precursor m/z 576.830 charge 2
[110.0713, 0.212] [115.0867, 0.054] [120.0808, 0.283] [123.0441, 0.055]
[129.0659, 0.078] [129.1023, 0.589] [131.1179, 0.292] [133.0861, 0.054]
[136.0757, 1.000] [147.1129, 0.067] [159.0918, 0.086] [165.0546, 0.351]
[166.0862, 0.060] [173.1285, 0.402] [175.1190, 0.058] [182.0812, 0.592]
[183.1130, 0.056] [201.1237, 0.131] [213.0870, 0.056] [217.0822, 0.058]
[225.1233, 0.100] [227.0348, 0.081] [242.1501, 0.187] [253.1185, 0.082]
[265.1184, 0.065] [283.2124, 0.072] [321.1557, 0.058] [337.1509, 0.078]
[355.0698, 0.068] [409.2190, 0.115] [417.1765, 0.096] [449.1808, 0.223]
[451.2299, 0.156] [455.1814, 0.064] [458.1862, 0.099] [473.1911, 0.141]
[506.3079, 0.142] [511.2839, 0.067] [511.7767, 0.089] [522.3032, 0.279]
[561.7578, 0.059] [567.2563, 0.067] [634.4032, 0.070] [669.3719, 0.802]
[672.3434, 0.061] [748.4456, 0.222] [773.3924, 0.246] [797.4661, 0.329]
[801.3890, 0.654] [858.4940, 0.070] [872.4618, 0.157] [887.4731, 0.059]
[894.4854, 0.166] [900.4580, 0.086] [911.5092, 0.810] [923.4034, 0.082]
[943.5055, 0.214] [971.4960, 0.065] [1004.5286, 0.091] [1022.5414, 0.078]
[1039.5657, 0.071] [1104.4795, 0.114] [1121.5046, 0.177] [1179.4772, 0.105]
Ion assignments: y1 at 182.0812 | y3 at 409.2190 | y4 at 522.3032 | y5 at 669.3719 | y6 at 797.4661 | y7 at 911.5092 | y8 at 1039.5657 | b2 at 242.1501 | y2-NH3 at 321.1557 | y7-NH3 at 894.4854 | y8-NH3 at 1022.5414 | y8-NH3^2 at 511.7767 | b2-NH3 at 225.1233 | F immonium at 120.0808 | Y immonium at 136.0757
Candidate sequences:
* LQNKFLARY (99%)
Chemical formula: C54H85N15O13 | Monoisotopic mass: 1151.6451 Da | Matched intensity: 43% | Bonds covered: 7 of 8 | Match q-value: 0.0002 | Source protein: (Lyso)-N-acylphosphatidylethanolamine lipase (ABHD4, Q8TB40) | Observed mass: 1151.645 Da | Order not shown by the fragments: A7-R8

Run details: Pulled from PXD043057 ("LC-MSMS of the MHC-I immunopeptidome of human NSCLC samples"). The sample analysed here came from Homo sapiens. Conditions of this sample: material: lung tumor tissue; clinical group: non-small cell lung carcinoma; extract: MHC class I immunoprecipitation (W6/32), eluted peptides. These peptides were analyzed without prior protease digestion. Source instrument: orbitrap.